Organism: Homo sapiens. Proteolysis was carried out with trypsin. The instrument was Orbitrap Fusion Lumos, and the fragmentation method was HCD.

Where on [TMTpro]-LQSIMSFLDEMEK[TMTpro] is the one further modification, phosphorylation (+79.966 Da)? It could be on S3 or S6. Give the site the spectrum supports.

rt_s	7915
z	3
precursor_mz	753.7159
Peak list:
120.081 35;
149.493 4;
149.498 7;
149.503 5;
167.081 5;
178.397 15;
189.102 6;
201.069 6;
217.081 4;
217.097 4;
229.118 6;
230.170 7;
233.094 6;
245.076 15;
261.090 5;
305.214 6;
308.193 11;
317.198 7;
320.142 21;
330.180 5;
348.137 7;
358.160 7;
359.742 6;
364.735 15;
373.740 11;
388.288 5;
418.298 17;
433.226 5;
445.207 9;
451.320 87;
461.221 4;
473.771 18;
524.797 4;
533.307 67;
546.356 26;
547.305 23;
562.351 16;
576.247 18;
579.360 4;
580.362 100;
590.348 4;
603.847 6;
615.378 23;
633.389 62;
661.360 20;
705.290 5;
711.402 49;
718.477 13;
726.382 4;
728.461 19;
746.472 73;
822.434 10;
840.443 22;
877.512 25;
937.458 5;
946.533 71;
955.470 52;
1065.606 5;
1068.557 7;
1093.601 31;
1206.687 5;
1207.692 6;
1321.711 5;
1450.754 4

The modification sits at S6, so the peptide is [TMTpro]-LQSIMS[Phospho]FLDEMEK[TMTpro]. Checked against b3 at 633.389, b4 at 746.472 and b5 at 877.512: S6 fits, no fit for S3.

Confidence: confident
Assignments:
451.320 y1
580.362 y2
711.402 y3
840.443 y4
955.470 y5
1068.557 y6
418.298 b1
546.356 b2
633.389 b3
746.472 b4
877.512 b5
562.351 y2-H2O
822.434 y4-H2O
937.458 y5-H2O
615.378 b3-H2O
728.461 b4-H2O
946.533 b6-H3PO4
1093.601 b7-H3PO4
1206.687 b8-H3PO4
1321.711 b9-H3PO4
1450.754 b10-H3PO4
718.477 a4
217.081 int. DE-CO
229.118 int. LD
233.094 int. EM-CO
245.076 int. DE
261.090 int. EM
358.160 int. LDE
120.081 F immonium
305.214 intact tag
1207.692 b8-H3PO4 iso1